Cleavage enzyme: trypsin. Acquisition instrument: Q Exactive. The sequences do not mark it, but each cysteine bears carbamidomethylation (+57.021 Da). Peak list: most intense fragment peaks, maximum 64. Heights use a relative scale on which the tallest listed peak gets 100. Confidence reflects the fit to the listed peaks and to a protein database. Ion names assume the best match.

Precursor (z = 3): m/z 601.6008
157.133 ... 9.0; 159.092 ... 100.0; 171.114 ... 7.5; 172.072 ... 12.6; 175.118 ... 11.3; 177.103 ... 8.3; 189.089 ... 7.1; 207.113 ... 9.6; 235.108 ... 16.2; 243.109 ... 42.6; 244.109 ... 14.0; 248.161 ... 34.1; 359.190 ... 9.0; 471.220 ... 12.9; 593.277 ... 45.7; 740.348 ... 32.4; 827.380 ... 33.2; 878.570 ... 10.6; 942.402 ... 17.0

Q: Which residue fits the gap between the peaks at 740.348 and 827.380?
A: The residue mass of serine (S) is 87.032, which matches the gap of 87.032.

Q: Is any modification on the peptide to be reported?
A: No modifications to list.

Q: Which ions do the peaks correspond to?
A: y2 +TK = 248.161, y5 +SEE = 593.277, y6 +F = 740.348, y7 +S = 827.380, y8 +D = 942.402, b2 +NG = 172.072, b3 +A = 243.109, b5 +LD = 471.220, y3-H2O = 359.190, int(SF-CO) = 207.113, int(SF) = 235.108, int(GW) = 244.109, immonium W = 159.092

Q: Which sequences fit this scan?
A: NGALDFGWDSFSEETK [confident]

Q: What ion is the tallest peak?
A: The annotation at m/z 159.092 is immonium W, which stands for the immonium ion of tryptophan.

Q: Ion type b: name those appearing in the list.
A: b2, b3 and b5.